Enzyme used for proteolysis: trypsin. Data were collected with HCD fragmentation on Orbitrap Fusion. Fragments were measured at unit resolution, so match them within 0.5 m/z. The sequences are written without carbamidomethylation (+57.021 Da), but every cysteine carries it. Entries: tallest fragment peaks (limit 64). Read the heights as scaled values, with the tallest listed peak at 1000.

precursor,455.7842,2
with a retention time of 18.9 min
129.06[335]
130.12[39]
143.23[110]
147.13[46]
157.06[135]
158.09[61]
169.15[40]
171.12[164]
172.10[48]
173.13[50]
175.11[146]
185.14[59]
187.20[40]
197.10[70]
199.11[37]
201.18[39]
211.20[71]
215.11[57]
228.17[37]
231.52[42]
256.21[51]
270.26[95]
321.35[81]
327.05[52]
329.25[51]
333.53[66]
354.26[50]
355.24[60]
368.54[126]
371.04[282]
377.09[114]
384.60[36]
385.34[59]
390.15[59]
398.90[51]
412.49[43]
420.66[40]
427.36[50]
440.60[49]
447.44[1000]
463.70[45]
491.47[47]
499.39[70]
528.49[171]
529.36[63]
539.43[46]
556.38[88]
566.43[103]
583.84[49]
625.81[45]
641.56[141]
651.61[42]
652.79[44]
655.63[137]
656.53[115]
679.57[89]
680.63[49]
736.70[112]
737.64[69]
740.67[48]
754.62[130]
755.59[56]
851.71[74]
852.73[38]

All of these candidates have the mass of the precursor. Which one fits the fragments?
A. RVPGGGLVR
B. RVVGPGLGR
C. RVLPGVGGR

B.

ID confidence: firm, 99%
Peak assignments:
129.06: a1
175.11: y1
256.21: b2
355.24: b3
385.34: y4-17
412.49: b4
491.47: b5-18
499.39: y5
539.43: y6-17
556.38: y6
566.43: b6
655.63: y7
679.57: b7
680.63: b7 M+1
736.70: b8
754.62: y8
755.59: y8 M+1